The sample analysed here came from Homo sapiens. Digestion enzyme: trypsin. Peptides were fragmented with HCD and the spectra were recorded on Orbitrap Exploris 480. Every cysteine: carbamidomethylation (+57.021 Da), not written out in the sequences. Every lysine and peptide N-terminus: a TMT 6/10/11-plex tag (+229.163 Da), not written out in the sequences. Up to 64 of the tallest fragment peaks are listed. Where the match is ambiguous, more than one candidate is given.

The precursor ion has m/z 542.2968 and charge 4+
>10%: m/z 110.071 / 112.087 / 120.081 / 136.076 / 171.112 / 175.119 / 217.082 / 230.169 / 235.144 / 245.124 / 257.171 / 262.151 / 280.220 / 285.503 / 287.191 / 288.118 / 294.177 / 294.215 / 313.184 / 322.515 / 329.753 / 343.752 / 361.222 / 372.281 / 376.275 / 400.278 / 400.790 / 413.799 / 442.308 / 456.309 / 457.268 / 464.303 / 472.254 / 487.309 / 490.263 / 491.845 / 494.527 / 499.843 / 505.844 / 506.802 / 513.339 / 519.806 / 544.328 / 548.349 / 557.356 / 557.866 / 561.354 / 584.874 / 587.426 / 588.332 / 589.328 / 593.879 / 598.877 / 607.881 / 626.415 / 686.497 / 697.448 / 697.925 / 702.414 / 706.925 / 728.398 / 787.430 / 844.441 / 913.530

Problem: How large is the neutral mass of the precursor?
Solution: The calculation (m/z − 1.00728) × 4 returns 2165.158 Da.

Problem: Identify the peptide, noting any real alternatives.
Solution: GISGQDGFYVSEAIHK
Est. probability: 99%

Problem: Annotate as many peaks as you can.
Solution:
110.071,Imm-H
120.081,Imm-F
136.076,Imm-Y
230.169,cleaved tag
257.171,y2(2+)
287.191,b1
288.118,internal SEA
372.281,a2
376.275,y1
400.278,b2
457.268,y6(2+)
487.309,b3
506.802,y7(2+)
513.339,y2
544.328,b4
588.332,y8(2+)
626.415,y3
697.448,y4
787.430,b6
844.441,b7
913.530,y6

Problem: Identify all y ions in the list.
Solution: y1, y2, y3, y4, y6, y7 and y8.

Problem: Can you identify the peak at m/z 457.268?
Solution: m/z 457.268 is due to y6(2+), that is, the last 6 residues (SEAIHK), charge 2+.